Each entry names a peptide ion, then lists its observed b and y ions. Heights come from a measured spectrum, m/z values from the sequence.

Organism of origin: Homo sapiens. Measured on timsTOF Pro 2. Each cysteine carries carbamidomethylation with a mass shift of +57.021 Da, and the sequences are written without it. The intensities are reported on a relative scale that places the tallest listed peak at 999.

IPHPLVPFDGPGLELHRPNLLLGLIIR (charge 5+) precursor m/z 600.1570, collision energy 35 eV
348.203 : 304 (b3) | 558.340 : 547 (b5) | 657.408 : 669 (b6) | 684.477 : 773 (y6) | 707.954 : 999 (y12^2+) | 797.561 : 417 (y7) |
914.070 : 625 (y16^2+)

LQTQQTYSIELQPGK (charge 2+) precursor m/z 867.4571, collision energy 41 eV
204.134 : 999 (y2) | 301.187 : 775 (y3) | 429.246 : 492 (y4) | 471.256 : 739 (b4) | 542.330 : 746 (y5) | 599.315 : 507 (b5) |
671.372 : 731 (y6) | 700.362 : 275 (b6) | 784.456 : 362 (y7) | 871.488 : 319 (y8) | 950.458 : 65 (b8) | 1034.552 : 405 (y9) |
1063.542 : 898 (b9) | 1135.599 : 427 (y10) | 1263.658 : 348 (y11) | 1433.727 : 478 (b12)

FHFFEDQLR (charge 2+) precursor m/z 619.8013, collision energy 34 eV
285.135 : 261 (b2) | 416.262 : 435 (y3) | 432.203 : 185 (b3) | 531.289 : 371 (y4) | 579.271 : 257 (b4) | 660.331 : 333 (y5) |
708.314 : 257 (b5) | 807.400 : 999 (y6) | 823.341 : 166 (b6) | 954.468 : 923 (y7)

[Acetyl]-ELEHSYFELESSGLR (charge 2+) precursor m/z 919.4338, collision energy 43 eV
288.203 : 999 (y2) | 414.187 : 201 (b3) | 551.246 : 354 (b4) | 638.278 : 451 (b5) | 1200.589 : 338 (y10) | 1287.622 : 459 (y11) |
1424.680 : 274 (y12)

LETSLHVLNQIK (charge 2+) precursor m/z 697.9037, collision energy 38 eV
260.197 : 410 (y2) | 388.255 : 300 (y3) | 431.214 : 145 (b4) | 502.298 : 335 (y4) | 615.382 : 999 (y5) | 681.357 : 380 (b6) |
714.451 : 814 (y6) | 780.425 : 335 (b7) | 851.510 : 430 (y7) | 893.509 : 405 (b8) | 964.594 : 350 (y8) | 1007.552 : 245 (b9) |
1051.626 : 345 (y9) | 1135.611 : 220 (b10) | 1152.674 : 370 (y10) | 1248.695 : 285 (b11)